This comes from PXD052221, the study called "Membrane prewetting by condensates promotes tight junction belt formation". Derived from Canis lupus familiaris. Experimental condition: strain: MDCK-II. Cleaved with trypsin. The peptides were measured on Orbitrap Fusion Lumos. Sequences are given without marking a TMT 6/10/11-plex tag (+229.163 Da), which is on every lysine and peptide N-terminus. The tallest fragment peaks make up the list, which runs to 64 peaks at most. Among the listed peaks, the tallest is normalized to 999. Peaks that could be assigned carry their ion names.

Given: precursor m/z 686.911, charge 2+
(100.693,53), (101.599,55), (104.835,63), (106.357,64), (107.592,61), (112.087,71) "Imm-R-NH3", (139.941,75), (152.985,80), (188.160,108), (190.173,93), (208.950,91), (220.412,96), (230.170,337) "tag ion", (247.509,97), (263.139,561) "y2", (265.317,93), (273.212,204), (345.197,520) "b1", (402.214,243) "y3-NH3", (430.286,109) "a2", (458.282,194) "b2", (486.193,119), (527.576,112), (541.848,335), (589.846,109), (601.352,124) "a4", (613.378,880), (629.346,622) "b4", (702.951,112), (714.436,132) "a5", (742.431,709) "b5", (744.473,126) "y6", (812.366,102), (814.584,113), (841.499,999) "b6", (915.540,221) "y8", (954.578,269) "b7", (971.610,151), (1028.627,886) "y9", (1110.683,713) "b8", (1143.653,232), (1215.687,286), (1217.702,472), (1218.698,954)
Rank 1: DLGNLVLRPF
Estimated probability: 99%
Mods: only the fixed ones; Formula: C61[13C]4H106N15[15N]O16; Calculated monoisotopic mass: 1371.8077 Da; Intensity explained: 57%; Bonds covered: 7 of 9; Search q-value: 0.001; From protein: Tetratricopeptide repeat protein 1 (TTC1, A0A8C0NA46); Organism: Canis lupus; Observed mass: 1371.807 Da